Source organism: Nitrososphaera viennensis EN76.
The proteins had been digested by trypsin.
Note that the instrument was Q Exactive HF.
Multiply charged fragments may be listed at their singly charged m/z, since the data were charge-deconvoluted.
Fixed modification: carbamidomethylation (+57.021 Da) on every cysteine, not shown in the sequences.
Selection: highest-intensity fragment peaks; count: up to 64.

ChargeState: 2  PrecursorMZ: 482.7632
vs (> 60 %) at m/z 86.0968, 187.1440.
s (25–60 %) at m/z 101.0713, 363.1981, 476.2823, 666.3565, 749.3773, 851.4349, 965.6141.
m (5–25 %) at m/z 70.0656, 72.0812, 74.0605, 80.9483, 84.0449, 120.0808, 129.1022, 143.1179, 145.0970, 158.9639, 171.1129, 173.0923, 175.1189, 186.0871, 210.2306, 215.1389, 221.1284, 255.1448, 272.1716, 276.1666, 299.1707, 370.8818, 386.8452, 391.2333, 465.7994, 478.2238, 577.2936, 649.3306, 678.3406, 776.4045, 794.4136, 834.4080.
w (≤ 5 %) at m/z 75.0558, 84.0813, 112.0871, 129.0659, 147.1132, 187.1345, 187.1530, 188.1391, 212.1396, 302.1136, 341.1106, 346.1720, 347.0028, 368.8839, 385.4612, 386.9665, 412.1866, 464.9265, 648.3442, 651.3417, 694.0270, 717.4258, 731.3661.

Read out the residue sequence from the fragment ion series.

With a charge of 2+, the precursor at m/z 482.7632 amounts to 963.512 Da as a neutral molecule.

y ladder from the C-terminus, baseline water + proton = 19.018:
y1 175.1189: +156.1011 = R
y2 276.1666: +101.0477 = T
y3 363.1981: +87.0315 = S
y4 476.2823: +113.0842 = L/I
y5 666.3565: +190.0742 = W(+3.99)
y6 794.4136: +128.0571 = Q
y7 851.4349: +57.0213 = G
MH+ minus the last y ion: 113.08 = L/I

Beginning at a proton (1.007), read the b ions from the N-terminus:
b2 171.1129: +170.1056 = tentatively A + V, or G + L/I, order unknown
b3 299.1707: +128.0578 = Q

The peptide in the match is LGQW(kyn)LSTR, at 963.514 Da by calculation. The ladders do not distinguish L from I.

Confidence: 0.90
Assignments:
- 74.0605: imm T
- 84.0449: imm Q-NH3
- 86.0968: imm L/I
- 101.0713: imm Q
- 112.0871: imm R-NH3
- 143.1179: a2
- 171.1129: b2
- 175.1189: y1
- 186.0871: internal GQ
- 276.1666: y2
- 299.1707: b3
- 346.1720: y3-NH3
- 363.1981: y3
- 476.2823: y4
- 648.3442: y5-H2O
- 649.3306: y5-NH3
- 666.3565: y5
- 776.4045: y6-H2O
- 794.4136: y6
- 834.4080: y7-NH3
- 851.4349: y7